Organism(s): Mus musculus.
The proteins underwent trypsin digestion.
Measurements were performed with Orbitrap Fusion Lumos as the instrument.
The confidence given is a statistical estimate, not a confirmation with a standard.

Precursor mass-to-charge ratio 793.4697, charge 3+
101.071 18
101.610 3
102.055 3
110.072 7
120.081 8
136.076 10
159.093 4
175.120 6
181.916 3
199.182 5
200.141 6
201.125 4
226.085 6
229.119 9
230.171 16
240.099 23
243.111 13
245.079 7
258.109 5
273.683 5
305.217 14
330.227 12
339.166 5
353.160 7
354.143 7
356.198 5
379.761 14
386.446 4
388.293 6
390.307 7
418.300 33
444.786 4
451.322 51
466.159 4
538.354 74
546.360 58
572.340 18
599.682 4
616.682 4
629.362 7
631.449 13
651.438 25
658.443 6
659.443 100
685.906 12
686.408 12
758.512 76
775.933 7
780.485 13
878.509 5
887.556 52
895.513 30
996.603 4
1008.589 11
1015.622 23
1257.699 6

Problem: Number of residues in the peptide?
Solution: Its length is 15 residues.

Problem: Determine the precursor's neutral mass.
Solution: Multiplying (m/z − 1.00728) by 3 gives a neutral mass of 2377.387 Da.

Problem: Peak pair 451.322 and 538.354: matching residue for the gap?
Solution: Observed difference: 87.032. Matching residue: serine (S). Residue mass: 87.032.

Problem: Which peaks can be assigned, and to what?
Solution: 451.322 y1 +K[TMTpro]; 538.354 y2 +S; 651.438 y3 +L; 780.485 y4 +E; 895.513 y5 +D; 1008.589 y6 +I; 418.300 b1 +[TMTpro]-L; 546.360 b2 +Q; 659.443 b3 +I; 758.512 b4 +V; 887.556 b5 +E; 1015.622 b6 +Q; 390.307 a1; 631.449 a3; 201.125 internal LS; 229.119 internal VE; 240.099 internal EQ-H2O; 243.111 internal QN; 245.079 internal DE; 258.109 internal EQ; 101.071 immonium Q; 102.055 immonium E; 305.217 whole tag

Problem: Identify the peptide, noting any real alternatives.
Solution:
1) [TMTpro]-LQIVEQQNLIDELSK[TMTpro] 99%

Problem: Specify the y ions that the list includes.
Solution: y1, y2, y3, y4, y5 and y6.